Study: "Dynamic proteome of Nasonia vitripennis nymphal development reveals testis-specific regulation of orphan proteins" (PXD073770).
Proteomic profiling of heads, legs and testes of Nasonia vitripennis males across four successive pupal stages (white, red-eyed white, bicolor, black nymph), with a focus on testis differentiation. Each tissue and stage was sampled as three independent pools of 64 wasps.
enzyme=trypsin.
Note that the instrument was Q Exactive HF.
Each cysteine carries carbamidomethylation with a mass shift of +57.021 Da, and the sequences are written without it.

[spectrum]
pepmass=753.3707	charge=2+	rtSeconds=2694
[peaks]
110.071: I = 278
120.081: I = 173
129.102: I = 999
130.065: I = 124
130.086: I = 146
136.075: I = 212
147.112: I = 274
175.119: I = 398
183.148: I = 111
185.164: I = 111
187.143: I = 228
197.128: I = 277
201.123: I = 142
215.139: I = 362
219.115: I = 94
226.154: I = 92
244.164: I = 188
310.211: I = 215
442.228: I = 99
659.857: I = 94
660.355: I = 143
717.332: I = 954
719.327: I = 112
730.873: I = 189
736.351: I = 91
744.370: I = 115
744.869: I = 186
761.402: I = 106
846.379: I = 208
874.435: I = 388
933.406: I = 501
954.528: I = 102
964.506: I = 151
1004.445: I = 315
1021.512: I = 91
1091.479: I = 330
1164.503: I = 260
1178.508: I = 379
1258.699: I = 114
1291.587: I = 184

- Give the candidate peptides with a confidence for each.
  ITLSSASEPAGAMDR
P(correct): 99%

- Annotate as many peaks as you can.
  175.119 -> y_1, 187.143 -> a_2, 197.128 -> b_2-18, 201.123 -> internal LS, 215.139 -> b_2, 310.211 -> b_3-18, 660.355 -> b_7, 717.332 -> y_7, 846.379 -> y_8, 933.406 -> y_9, 1004.445 -> y_10, 1091.479 -> y_11, 1178.508 -> y_12, 1291.587 -> y_13

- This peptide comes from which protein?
  Fasciclin-3 (A0A7M7QNV4), residues 337 to 351 (not unique: other genes encoding it, 5).

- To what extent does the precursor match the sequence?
  The calculated value is m/z 753.3669, and the resulting error is +5.1 ppm.

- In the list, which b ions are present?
  b2 and b7.

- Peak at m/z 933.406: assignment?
  The ion observed at m/z 933.406 is y_9. It represents the last 9 residues (SEPAGAMDR), charge 1+.